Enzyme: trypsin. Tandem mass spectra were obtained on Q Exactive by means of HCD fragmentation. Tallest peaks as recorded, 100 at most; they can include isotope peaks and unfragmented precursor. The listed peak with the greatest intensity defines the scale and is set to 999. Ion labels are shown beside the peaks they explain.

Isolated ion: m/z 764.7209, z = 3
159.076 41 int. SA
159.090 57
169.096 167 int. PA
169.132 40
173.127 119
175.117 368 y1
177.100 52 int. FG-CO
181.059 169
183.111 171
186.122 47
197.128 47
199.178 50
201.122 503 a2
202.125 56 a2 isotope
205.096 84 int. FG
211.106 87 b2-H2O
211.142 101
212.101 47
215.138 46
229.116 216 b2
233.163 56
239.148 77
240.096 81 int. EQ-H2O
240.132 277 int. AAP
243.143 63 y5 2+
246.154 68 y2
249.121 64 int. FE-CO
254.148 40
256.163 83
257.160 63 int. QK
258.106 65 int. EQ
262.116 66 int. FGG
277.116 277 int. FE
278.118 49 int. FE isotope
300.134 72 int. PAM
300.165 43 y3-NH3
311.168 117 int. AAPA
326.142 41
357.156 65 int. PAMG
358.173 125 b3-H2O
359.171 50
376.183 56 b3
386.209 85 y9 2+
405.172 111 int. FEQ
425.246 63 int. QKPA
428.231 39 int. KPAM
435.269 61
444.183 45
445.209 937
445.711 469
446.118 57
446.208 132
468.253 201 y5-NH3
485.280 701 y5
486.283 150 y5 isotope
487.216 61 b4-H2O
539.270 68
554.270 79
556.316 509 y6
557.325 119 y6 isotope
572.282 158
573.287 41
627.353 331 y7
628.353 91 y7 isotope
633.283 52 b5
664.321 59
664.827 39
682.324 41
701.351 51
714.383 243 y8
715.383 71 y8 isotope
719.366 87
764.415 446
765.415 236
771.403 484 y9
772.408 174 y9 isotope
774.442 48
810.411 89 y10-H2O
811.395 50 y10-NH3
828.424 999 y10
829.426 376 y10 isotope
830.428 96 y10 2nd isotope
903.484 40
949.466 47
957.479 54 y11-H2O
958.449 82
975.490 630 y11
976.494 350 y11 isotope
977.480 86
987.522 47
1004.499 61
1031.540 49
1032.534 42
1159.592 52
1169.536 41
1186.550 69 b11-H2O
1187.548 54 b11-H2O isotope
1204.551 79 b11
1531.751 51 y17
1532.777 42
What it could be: {"EVFEQKPAMGSIFGGSAAPAAAR": "99%"}
Modifications: none; Chemical formula: C101H158N28O31S; Calculated mass: 2291.1369 Da; Bonds covered: 14 of 22; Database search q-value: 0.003; Residues whose order the peaks leave open: E1-V2, E4-Q5, P7-S11, P19-A21